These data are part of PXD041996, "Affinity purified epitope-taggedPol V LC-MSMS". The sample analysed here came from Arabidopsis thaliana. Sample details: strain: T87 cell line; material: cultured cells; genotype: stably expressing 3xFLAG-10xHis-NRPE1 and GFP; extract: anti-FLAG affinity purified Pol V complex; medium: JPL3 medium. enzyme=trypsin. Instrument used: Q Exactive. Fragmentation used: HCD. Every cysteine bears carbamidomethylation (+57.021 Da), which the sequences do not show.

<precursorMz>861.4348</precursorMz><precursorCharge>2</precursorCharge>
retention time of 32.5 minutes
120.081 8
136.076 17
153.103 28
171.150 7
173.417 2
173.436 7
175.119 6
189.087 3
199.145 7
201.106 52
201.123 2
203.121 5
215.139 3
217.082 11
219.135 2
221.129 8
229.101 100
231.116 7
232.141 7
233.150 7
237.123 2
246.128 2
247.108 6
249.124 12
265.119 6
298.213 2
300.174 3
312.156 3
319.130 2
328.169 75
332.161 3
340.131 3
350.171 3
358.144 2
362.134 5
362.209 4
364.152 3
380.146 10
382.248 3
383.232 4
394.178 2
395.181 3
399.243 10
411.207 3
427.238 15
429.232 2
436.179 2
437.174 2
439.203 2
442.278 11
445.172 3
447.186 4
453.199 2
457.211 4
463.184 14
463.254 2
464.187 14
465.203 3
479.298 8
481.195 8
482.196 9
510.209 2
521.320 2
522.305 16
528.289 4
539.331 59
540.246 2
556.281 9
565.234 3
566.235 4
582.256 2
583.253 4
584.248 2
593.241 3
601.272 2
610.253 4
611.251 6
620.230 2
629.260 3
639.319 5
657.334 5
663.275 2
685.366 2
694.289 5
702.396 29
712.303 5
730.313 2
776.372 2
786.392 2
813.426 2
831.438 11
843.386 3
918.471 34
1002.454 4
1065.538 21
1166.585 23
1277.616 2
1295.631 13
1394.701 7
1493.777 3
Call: PMVVETFSEYPPLGR
Confidence: 99%
Mods: none; Calculated mass: 1720.8494 Da; Intensity explained: 72%; Observed mass: 1720.855 Da; Residues the ladder does not order: P1-M2, P12-L13
Ion assignments: immonium F (120.081), immonium Y (136.076), internal VV-CO (171.150), y1 (175.119), internal SE-CO (189.087), internal VV (199.145), a2 (201.106), internal MV-CO (203.121), internal SE (217.082), internal TF-CO (221.129), b2 (229.101), internal MV (231.116), y2 (232.141), internal TF (249.124), a3 (300.174), b3 (328.169), internal SEY-H2O (362.134), internal FSE (364.152), internal SEY (380.146), a4 (399.243), b4 (427.238), internal VVET (429.232), y4 (442.278), y5-NH3 (522.305), a5 (528.289), y5 (539.331), b5 (556.281), b6-H2O (639.319), b6 (657.334), y6-NH3 (685.366), y6 (702.396), b7-H2O (786.392), y7-H2O (813.426), y7 (831.438), y8 (918.471), b9-H2O (1002.454), y9 (1065.538), y10 (1166.585), y11-H2O (1277.616), y11 (1295.631), y12 (1394.701), y13 (1493.777)